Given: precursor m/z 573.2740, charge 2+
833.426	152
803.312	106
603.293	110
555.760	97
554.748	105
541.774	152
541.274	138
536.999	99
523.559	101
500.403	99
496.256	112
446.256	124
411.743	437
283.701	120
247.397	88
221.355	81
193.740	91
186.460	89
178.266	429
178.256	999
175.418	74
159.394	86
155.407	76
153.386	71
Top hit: LTKTHHDM[+15.9949]F
Estimated confidence: 0.90
Lower-ranked matches: none found
Modified residues: oxidation on M8 | Chemical formula: C50H76N14O15S | Calculated mass: 1144.5335 Da | Precursor mass error: -0.1 ppm | Explained intensity: 14% | Cleavages seen: 2 of 8 | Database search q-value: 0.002 | Protein match: Hypoxia-inducible factor 1-alpha (HIF1A, Q16665) | Residues: 287-295 | Species: Homo sapiens | Stretches of unproven order: L1-K3, T4-D7, M8-F9
Peak assignments:
541.274 p-CH4SO++
541.774 p-CH4SO++ isotope
803.312 y6
833.426 b7

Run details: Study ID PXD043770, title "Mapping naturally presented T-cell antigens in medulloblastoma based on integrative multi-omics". The biological source of the sample is Homo sapiens. Conditions of this sample: material: brain tumor tissue; clinical group: medulloblastoma; extract: HLA class I immunoprecipitation (W6/32). A protease was not used on the sample before the peptides were measured. Note that the data were acquired on Orbitrap Fusion Lumos with CID fragmentation.